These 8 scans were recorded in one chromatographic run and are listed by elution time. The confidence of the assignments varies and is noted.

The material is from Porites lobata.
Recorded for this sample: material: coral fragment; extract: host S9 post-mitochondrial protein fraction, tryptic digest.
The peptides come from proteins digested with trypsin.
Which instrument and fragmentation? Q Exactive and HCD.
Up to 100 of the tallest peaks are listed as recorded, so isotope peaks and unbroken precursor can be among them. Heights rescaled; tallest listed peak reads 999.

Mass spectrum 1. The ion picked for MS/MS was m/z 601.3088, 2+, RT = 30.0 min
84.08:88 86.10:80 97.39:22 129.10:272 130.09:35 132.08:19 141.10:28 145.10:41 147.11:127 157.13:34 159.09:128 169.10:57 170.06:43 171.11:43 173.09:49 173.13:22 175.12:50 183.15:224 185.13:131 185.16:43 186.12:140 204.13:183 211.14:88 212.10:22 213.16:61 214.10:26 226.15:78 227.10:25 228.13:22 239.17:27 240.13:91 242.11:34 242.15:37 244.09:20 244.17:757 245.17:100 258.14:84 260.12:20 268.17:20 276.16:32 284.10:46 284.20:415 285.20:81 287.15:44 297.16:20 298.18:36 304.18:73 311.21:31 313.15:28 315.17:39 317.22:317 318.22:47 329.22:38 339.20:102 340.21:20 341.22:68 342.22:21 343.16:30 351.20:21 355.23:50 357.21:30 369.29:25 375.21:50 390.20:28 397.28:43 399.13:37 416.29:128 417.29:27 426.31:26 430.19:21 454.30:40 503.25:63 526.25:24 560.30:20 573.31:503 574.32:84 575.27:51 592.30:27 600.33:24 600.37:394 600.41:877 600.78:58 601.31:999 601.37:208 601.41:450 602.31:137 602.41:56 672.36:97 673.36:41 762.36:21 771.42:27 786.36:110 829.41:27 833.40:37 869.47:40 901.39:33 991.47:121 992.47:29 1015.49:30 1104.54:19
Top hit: GKEDVPGELEK at M+1 (0.90)
Molecular formula: C51H85N13O20
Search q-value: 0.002
Marked peaks: [(84.08, "Imm-K-NH3"), (86.10, "Imm-L/I"), (129.10, "y1-H2O"), (130.09, "y1-NH3"), (147.11, "y1"), (169.10, "b2-NH3"), (186.12, "b2"), (258.14, "y2-H2O"), (276.16, "y2"), (297.16, "b3-H2O"), (315.17, "b3"), (430.19, "b4"), (592.30, "precursor-NH3++"), (672.36, "y6"), (673.36, "y6 isotope"), (771.42, "y7"), (1015.49, "y9")]

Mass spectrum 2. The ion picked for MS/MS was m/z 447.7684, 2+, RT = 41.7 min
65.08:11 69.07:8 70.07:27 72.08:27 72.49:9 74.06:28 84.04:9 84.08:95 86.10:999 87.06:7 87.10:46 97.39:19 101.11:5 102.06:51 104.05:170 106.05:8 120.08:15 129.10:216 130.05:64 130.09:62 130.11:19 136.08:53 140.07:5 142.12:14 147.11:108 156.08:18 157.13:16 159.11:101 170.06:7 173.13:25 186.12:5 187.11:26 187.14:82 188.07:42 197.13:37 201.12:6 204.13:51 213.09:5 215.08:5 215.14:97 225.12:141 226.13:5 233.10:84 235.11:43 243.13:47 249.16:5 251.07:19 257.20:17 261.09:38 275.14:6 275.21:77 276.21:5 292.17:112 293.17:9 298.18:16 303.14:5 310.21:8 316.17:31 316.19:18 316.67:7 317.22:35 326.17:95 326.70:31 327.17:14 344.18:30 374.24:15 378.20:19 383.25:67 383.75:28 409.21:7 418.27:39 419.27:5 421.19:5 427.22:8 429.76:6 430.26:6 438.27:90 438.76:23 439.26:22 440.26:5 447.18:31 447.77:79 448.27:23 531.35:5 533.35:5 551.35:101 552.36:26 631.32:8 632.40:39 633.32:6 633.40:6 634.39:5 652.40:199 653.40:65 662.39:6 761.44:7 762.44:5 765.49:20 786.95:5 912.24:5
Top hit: ELTYKIK (0.50); alternatively ELTLPPPK (0.05)
Different peptides fit this precursor.
Marked peaks, assuming the first: [(74.06, "Imm-T"), (84.04, "Imm-E-H2O"), (84.08, "Imm-K-NH3"), (86.10, "Imm-L/I"), (87.10, "Imm-L/I isotope"), (101.11, "Imm-K"), (102.06, "a1"), (129.10, "y1-H2O"), (130.09, "y1-NH3"), (130.11, "y1-H2O isotope"), (136.08, "Imm-Y"), (147.11, "y1"), (215.14, "a2"), (225.12, "b2-H2O"), (226.13, "b2-H2O isotope"), (243.13, "b2"), (292.17, "YK internal"), (293.17, "YK internal isotope"), (316.19, "a3"), (326.17, "b3-H2O"), (326.70, "y5++"), (327.17, "b3-H2O isotope"), (344.18, "b3"), (374.24, "y6-H2O++"), (378.20, "LTY internal"), (383.25, "y6++"), (383.75, "y6++ isotope"), (438.76, "precursor-H2O++"), (439.26, "precursor-NH3++"), (447.77, "precursor++"), (448.27, "precursor++ isotope"), (533.35, "y4-H2O"), (551.35, "y4"), (552.36, "y4 isotope"), (634.39, "y5-H2O"), (652.40, "y5"), (653.40, "y5 isotope"), (765.49, "y6")]

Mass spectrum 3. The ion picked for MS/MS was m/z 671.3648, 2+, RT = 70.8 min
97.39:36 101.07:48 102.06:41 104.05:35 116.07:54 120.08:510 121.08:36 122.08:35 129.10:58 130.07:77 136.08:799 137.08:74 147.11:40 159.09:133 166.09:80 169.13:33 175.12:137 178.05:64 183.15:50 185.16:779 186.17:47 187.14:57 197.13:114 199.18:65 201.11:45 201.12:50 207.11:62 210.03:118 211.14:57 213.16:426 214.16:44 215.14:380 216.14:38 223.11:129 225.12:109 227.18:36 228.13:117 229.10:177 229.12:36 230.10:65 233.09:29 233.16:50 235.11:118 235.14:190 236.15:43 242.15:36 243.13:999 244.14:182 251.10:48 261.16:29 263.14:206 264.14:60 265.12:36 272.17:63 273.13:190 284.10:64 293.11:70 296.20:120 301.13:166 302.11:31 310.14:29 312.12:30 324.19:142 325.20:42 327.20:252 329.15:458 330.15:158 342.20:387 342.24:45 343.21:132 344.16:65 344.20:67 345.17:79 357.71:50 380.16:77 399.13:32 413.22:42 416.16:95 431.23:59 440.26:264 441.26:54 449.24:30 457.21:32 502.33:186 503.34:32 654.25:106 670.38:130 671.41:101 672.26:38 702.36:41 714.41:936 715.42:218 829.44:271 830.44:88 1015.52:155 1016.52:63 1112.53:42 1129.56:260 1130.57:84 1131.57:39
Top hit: VINWDPDTLIR (0.99)
Molecular formula: C61H96N16O18
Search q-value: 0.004
Protein's organism: Porites lobata
Marked peaks: [(159.09, "Imm-W"), (175.12, "y1"), (185.16, "a2"), (186.17, "a2 isotope"), (213.16, "b2"), (214.16, "b2 isotope"), (327.20, "b3"), (357.71, "y6++"), (416.16, "NWD internal"), (502.33, "y4"), (503.34, "y4 isotope"), (714.41, "y6"), (715.42, "y6 isotope"), (829.44, "y7"), (830.44, "y7 isotope"), (1015.52, "y8"), (1016.52, "y8 isotope"), (1112.53, "y9-NH3"), (1129.56, "y9"), (1130.57, "y9 isotope"), (1131.57, "y9 2nd isotope")]

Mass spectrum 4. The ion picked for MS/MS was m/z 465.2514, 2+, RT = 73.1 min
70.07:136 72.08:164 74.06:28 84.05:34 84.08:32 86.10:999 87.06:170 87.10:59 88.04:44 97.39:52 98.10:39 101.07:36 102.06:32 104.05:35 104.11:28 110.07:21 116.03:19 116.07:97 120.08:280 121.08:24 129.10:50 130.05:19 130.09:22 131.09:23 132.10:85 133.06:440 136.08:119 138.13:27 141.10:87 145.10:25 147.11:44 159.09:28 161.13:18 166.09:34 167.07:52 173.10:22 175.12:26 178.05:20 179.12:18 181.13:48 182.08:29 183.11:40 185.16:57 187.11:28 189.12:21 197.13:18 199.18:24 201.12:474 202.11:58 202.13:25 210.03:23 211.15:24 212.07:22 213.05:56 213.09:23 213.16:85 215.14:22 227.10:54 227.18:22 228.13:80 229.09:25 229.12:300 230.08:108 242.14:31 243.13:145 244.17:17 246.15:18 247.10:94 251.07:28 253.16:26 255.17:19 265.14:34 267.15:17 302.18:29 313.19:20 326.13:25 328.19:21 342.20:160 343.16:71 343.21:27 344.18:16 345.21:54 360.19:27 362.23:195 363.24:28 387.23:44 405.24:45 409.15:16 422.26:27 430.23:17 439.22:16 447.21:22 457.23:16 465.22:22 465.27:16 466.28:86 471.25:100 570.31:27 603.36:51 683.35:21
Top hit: DLLEVLNN (0.98)
Molecular formula: C40H68N10O15
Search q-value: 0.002
Protein's organism: Porites lobata
Marked peaks: [(72.08, "Imm-V"), (84.05, "Imm-E-H2O"), (86.10, "Imm-L/I"), (87.06, "Imm-N"), (87.10, "Imm-L/I isotope"), (88.04, "a1"), (102.06, "Imm-E"), (116.03, "y1-NH3"), (133.06, "y1"), (185.16, "VL-CO internal"), (199.18, "LL-CO internal"), (201.12, "a2"), (202.13, "a2 isotope"), (213.16, "VL internal"), (215.14, "LE-CO internal"), (227.18, "LL internal"), (228.13, "LN internal"), (229.09, "y2-H2O"), (229.12, "b2"), (230.08, "y2-NH3"), (243.13, "LE internal"), (247.10, "y2"), (342.20, "b3"), (343.16, "y3-NH3"), (343.21, "b3 isotope"), (360.19, "y3"), (471.25, "b4"), (570.31, "b5")]

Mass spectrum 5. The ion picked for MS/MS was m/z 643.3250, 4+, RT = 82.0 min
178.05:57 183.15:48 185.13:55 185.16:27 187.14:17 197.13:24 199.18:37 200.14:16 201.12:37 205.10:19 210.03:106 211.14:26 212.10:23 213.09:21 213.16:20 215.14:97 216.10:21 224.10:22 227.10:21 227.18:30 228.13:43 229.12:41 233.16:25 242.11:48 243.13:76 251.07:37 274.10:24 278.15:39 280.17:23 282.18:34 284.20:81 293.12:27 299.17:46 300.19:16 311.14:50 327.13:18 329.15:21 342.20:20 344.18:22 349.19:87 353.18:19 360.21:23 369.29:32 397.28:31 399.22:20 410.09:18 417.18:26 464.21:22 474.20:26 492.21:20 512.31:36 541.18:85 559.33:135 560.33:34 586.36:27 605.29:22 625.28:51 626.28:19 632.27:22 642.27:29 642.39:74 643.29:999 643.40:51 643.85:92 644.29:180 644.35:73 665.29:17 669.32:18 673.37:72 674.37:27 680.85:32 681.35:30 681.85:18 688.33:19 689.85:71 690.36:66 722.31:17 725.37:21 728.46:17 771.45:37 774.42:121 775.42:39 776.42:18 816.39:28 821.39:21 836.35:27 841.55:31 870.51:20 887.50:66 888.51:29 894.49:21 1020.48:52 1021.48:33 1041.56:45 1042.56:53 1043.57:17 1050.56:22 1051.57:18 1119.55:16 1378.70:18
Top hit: AINPESGFFGVAPGSSYLTNPIAMK at M+2 (0.99)
Molecular formula: C117H178N28O35S
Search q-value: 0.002
Protein's organism: Porites lobata
Marked peaks: [(185.13, "b2"), (224.10, "PGS-H2O internal"), (228.13, "GVA internal"), (242.11, "PGS internal"), (274.10, "ESG internal"), (278.15, "y2"), (280.17, "y5++"), (282.18, "PIA internal"), (299.17, "b3"), (329.15, "PGSS internal"), (349.19, "y3"), (492.21, "PGSSY internal"), (559.33, "y5"), (560.33, "y5 isotope"), (605.29, "PGSSYL internal"), (665.29, "PESGFF internal"), (669.32, "b7"), (673.37, "y6"), (674.37, "y6 isotope"), (680.85, "y13-H2O++"), (681.35, "y13-H2O++ isotope"), (681.85, "y13-H2O++ 2nd isotope"), (689.85, "y13++"), (690.36, "y13++ isotope"), (725.37, "y14++"), (774.42, "y7"), (775.42, "y7 isotope"), (776.42, "y7 2nd isotope"), (816.39, "b8"), (887.50, "y8"), (888.51, "y8 isotope"), (1020.48, "b10"), (1021.48, "b10 isotope"), (1050.56, "y9"), (1051.57, "y9 isotope"), (1119.55, "b11"), (1378.70, "y13")]

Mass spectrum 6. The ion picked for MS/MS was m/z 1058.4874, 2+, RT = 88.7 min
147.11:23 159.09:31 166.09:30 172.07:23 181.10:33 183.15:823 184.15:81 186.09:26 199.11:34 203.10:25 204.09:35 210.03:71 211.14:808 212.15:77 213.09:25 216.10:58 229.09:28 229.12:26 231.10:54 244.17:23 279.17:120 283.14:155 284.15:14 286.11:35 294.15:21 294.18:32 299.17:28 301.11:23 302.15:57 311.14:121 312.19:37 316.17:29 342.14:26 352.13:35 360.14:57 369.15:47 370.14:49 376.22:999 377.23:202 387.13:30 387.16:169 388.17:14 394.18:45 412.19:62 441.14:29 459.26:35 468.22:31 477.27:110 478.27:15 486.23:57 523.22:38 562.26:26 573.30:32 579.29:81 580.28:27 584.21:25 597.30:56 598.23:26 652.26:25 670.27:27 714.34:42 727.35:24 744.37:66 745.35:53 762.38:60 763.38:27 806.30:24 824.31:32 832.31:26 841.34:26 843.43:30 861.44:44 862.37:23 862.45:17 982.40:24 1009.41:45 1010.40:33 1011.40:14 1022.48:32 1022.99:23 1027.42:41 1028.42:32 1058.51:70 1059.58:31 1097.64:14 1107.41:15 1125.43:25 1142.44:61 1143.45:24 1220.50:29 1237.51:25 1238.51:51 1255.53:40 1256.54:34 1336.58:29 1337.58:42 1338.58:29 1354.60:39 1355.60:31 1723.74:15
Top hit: FYTEEGNWDLVGNNTPIF (0.99)
Molecular formula: C98H134N22O31
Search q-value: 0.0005
Marked peaks: [(159.09, "Imm-W"), (166.09, "y1"), (172.07, "GN internal"), (181.10, "TP-H2O internal"), (183.15, "PI-CO internal"), (184.15, "PI-CO internal isotope"), (199.11, "TP internal"), (203.10, "TE-CO internal"), (211.14, "PI internal"), (212.15, "PI internal isotope"), (213.09, "TE-H2O internal"), (216.10, "NT internal"), (229.09, "NN internal"), (229.12, "DL internal"), (231.10, "TE internal"), (279.17, "y2"), (283.14, "a2"), (284.15, "a2 isotope"), (286.11, "GNN internal"), (294.18, "TPI-H2O internal"), (301.11, "EGN internal"), (311.14, "b2"), (312.19, "TPI internal"), (360.14, "TEE internal"), (376.22, "y3"), (377.23, "y3 isotope"), (387.16, "GNNT internal"), (388.17, "GNNT internal isotope"), (394.18, "b3-H2O"), (412.19, "b3"), (459.26, "y4-H2O"), (477.27, "y4"), (478.27, "y4 isotope"), (523.22, "b4-H2O"), (573.30, "y5-H2O"), (652.26, "b5-H2O"), (670.27, "b5"), (744.37, "y7-H2O"), (745.35, "y7-NH3"), (762.38, "y7"), (763.38, "y7 isotope"), (824.31, "b7-NH3"), (841.34, "b7"), (843.43, "y8-H2O"), (861.44, "y8"), (862.45, "y8 isotope"), (1009.41, "b8-H2O"), (1027.42, "b8"), (1028.42, "b8 isotope"), (1125.43, "b9-NH3"), (1142.44, "b9"), (1143.45, "b9 isotope"), (1237.51, "b10-H2O"), (1238.51, "b10-NH3"), (1255.53, "b10"), (1256.54, "b10 isotope"), (1336.58, "b11-H2O"), (1337.58, "b11-NH3"), (1338.58, "b11-NH3 isotope"), (1354.60, "b11"), (1355.60, "b11 isotope")]

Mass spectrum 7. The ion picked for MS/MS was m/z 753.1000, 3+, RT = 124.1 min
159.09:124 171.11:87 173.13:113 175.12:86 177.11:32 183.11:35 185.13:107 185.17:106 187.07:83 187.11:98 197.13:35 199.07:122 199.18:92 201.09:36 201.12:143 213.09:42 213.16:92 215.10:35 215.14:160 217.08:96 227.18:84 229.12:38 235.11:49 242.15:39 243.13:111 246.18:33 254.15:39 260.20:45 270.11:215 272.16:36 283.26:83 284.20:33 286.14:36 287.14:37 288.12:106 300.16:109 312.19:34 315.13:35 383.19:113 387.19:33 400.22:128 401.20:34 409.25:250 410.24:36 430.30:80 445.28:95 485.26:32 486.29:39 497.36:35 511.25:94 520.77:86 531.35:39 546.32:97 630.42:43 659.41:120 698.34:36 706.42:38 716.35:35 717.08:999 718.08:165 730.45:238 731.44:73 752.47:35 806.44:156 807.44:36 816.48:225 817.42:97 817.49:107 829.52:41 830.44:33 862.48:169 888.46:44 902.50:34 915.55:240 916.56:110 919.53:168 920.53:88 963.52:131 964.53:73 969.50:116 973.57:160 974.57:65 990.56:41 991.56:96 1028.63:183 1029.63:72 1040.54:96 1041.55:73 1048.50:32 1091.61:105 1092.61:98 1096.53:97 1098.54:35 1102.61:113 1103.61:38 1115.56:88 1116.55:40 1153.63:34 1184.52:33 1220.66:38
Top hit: DTALDTVITNALIVDAVTGIIK at M+1 (0.99)
Molecular formula: C100H174N24O34
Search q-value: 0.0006
Protein's organism: Porites lobata
Marked peaks: [(199.07, "b2-H2O"), (217.08, "b2"), (254.15, "AVT-H2O internal"), (260.20, "y2"), (270.11, "b3-H2O"), (272.16, "AVT internal"), (284.20, "GII internal"), (286.14, "VDA internal"), (287.14, "TNA internal"), (288.12, "b3"), (300.16, "ALD internal"), (383.19, "b4-H2O"), (387.19, "DAVT internal"), (400.22, "ITNA internal"), (401.20, "b4"), (430.30, "y4"), (531.35, "y5"), (630.42, "y6"), (698.34, "b7-H2O"), (716.35, "b7"), (816.48, "y8"), (817.49, "y8 isotope"), (915.55, "y9"), (916.56, "y9 isotope"), (919.53, "y18-H2O++"), (1028.63, "y10"), (1029.63, "y10 isotope"), (1098.54, "b11-NH3"), (1115.56, "b11"), (1116.55, "b11 isotope")]

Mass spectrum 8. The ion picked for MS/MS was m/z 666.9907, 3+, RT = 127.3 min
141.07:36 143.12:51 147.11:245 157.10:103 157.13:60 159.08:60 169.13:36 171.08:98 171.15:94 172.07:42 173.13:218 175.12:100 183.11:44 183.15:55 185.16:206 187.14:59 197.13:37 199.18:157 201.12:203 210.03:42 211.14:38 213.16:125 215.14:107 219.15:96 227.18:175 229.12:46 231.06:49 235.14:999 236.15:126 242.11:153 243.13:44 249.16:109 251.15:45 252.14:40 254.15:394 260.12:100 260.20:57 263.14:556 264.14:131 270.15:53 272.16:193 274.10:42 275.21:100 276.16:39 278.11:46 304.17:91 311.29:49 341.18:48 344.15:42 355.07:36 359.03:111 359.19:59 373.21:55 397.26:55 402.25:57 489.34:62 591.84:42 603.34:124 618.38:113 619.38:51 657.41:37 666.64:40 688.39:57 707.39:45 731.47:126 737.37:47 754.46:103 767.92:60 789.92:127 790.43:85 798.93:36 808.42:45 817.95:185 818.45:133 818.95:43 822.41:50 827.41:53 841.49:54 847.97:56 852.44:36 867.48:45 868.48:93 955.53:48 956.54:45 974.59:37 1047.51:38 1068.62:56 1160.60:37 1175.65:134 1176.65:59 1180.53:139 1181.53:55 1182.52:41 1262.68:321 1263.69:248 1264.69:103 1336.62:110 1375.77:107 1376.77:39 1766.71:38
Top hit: GTLLYNGVDNEDYFHLK at M+1 (0.80); alternatively GTLLYN[Deamidated]GVDNEDYFHLK (0.20)
The 1 Da shift has two readings: isotope or deamidation.
Protein's organism: Porites lobata
Marked peaks, assuming the first: [(141.07, "b2-H2O"), (147.11, "y1"), (159.08, "b2"), (254.15, "b3-H2O"), (260.20, "y2"), (272.16, "b3"), (397.26, "y3"), (707.39, "y5"), (822.41, "y6"), (1047.51, "b10"), (1180.53, "y9"), (1181.53, "y9 isotope"), (1182.52, "y9 2nd isotope"), (1336.62, "y11")]